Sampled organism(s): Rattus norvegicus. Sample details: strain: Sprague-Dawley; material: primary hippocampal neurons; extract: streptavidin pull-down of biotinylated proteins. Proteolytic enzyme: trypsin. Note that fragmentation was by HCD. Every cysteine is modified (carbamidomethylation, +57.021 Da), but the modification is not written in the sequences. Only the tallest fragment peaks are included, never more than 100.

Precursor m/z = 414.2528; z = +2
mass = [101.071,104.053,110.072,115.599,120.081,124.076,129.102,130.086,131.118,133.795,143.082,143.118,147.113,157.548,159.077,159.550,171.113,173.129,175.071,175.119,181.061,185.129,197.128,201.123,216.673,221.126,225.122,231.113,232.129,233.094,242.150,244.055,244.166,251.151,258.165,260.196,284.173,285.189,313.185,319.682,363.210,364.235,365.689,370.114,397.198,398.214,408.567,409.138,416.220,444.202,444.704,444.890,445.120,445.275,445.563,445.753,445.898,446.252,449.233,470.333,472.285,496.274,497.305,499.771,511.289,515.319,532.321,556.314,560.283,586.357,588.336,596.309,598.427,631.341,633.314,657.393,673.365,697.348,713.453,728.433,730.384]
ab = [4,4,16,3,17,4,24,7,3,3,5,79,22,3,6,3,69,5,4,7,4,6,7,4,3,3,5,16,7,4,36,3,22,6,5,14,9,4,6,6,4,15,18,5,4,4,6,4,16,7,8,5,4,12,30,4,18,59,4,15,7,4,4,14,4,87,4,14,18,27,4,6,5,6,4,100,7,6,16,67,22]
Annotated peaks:
* 147.113 = y1
* 260.196 = y2
* 515.319 = y5
* 258.165 = y5 2+
* 586.357 = y6
* 657.393 = y7
* 728.433 = y8
* 171.113 = b2
* 242.150 = b3
* 313.185 = b4
* 129.102 = y1-H2O
* 130.086 = y1-NH3
* 201.123 = y4-NH3 2+
* 497.305 = y5-H2O
* 143.118 = a2
* 143.082 = internal AA
* 159.077 = internal GT
Plausible peptides:
- VAAAPGTLK (almost certain)
Modifications: none
Chemical formula: C37H66N10O11
Calculated monoisotopic mass: 826.4913 Da
Intensity explained: 50%
Cleavages seen: 6 of 8
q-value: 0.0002
Order not shown by the fragments: P5-T7